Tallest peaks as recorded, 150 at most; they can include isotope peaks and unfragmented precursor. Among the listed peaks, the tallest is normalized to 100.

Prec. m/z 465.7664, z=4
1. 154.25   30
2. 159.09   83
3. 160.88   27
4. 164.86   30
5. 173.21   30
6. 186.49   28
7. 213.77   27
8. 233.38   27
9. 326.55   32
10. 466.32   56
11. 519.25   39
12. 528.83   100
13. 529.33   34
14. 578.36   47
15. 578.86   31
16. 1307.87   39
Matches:
* KNFEWVADRVELLLK (confidence 60%)
Ions assigned:
528.83 y9++
578.36 y10++
519.25 b4
159.09 imm. W
529.33 y9++ M+1
578.86 y10++ M+1

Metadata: This sample is of Mus musculus origin. The protease used was trypsin. How were the spectra acquired? On Orbitrap Exploris 480, using HCD.